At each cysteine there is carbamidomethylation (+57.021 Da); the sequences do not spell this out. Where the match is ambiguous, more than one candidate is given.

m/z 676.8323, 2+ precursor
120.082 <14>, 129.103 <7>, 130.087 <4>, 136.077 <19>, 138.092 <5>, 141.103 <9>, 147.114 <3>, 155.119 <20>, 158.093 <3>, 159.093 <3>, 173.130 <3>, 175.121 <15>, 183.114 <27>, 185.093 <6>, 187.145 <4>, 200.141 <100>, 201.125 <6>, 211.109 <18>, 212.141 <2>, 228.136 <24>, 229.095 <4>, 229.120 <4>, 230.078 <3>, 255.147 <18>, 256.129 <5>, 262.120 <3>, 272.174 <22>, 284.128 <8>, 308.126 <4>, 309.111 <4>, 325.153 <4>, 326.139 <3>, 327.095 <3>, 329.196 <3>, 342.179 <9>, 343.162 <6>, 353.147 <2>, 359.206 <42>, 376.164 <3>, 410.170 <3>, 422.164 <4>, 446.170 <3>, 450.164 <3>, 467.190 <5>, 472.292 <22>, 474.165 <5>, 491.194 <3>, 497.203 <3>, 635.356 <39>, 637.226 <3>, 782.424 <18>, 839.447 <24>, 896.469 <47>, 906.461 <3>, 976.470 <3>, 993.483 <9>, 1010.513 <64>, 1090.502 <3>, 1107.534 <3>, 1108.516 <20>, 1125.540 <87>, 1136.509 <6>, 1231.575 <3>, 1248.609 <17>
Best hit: NLDNGGFYISPR, 99%
Modified residues: none
Molecular formula: C60H89N17O19
Mass error: -1.5 ppm
Intensity explained: 82%
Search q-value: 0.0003
Protein match: Tyrosine-protein kinase Lck (LCK, P06239)
Species: Homo sapiens
Order not shown by the fragments: N1-L2
Fragment assignments:
120.082 <14> "F immonium", 129.103 <7> "unassigned", 130.087 <4> "unassigned", 136.077 <19> "Y immonium", 138.092 <5> "unassigned", 141.103 <9> "unassigned", 147.114 <3> "unassigned", 155.119 <20> "unassigned", 158.093 <3> "y1-NH3", 159.093 <3> "unassigned", 173.130 <3> "int IS-CO", 175.121 <15> "y1", 183.114 <27> "int IS-H2O", 185.093 <6> "int SP", 187.145 <4> "unassigned", 200.141 <100> "a2", 201.125 <6> "int IS", 211.109 <18> "b2-NH3", 212.141 <2> "unassigned", 228.136 <24> "b2", 229.095 <4> "int NGG", 229.120 <4> "int LD", 230.078 <3> "int DN", 255.147 <18> "y2-NH3", 256.129 <5> "unassigned", 262.120 <3> "int GGF", 272.174 <22> "y2", 284.128 <8> "unassigned", 308.126 <4> "unassigned", 309.111 <4> "unassigned", 325.153 <4> "b3-H2O", 326.139 <3> "b3-NH3", 327.095 <3> "unassigned", 329.196 <3> "unassigned", 342.179 <9> "y3-NH3", 343.162 <6> "b3", 353.147 <2> "unassigned", 359.206 <42> "y3", 376.164 <3> "int NGGF", 410.170 <3> "unassigned", 422.164 <4> "unassigned", 446.170 <3> "unassigned", 450.164 <3> "unassigned", 467.190 <5> "unassigned", 472.292 <22> "y4", 474.165 <5> "unassigned", 491.194 <3> "unassigned", 497.203 <3> "b5-NH3", 635.356 <39> "y5", 637.226 <3> "unassigned", 782.424 <18> "y6", 839.447 <24> "y7", 896.469 <47> "y8", 906.461 <3> "unassigned", 976.470 <3> "unassigned", 993.483 <9> "y9-NH3", 1010.513 <64> "y9", 1090.502 <3> "unassigned", 1107.534 <3> "y10-H2O", 1108.516 <20> "y10-NH3", 1125.540 <87> "y10", 1136.509 <6> "unassigned", 1231.575 <3> "unassigned", 1248.609 <17> "unassigned"

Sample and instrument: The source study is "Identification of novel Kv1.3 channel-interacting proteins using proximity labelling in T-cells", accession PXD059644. Organism of origin: Homo sapiens. Sample conditions: strain: Jurkat clone E6-1; material: cells; medium: RPMI-1640 with 10% FBS. The sample was digested using trypsin. Run on Q Exactive. Fragment peaks have been charge-reduced to 1+ wherever their charge could be determined.